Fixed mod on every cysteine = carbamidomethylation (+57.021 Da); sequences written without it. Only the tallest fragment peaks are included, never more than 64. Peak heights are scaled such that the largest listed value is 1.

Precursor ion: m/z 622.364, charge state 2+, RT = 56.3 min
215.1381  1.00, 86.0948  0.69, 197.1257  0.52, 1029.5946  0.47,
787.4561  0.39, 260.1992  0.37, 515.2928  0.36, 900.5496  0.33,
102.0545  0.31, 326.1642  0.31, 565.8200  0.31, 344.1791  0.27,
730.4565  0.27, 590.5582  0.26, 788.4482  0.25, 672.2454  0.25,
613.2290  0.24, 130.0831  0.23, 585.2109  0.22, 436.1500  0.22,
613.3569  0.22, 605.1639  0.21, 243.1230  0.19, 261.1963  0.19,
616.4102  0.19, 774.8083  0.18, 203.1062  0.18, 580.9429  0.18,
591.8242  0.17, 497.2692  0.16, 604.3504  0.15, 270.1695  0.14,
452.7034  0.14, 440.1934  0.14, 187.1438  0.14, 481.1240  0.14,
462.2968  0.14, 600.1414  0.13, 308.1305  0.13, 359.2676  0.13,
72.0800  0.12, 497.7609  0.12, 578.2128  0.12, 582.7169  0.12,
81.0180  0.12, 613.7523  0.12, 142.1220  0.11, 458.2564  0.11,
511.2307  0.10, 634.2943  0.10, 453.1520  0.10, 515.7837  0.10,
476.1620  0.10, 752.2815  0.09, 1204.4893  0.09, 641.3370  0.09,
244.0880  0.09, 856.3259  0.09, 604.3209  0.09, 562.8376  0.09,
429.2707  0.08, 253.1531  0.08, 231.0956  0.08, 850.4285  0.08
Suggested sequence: LTELGNSAVVLK
Reliability: confident, 99%
Other contenders: none found
Modifications: none
Molecular formula: C55H98N14O18
Calculated monoisotopic mass: 1242.7184 Da
Organism: Haloferax mediterranei
Neutral mass: 1242.713 Da
Assigned peaks: immonium V 72.0800, immonium L/I 86.0948, immonium E 102.0545, a(2)+ 187.1438, b(2)-H2O+ 197.1257, b(2)+ 215.1381, int(TE) 231.0956, y(2)+ 260.1992, b(3)+ 344.1791, y(3)+ 359.2676, y(10)++ 515.2928, y(11)++ 565.8200, precursor-H2O++ 613.3569, y(6)+ 616.4102, y(7)+ 730.4565, y(8)+ 787.4561, y(9)+ 900.5496, y(10)+ 1029.5946

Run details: The sample originates from Haloferax mediterranei ATCC 33500. Digestion: trypsin. The data were collected using CID fragmentation.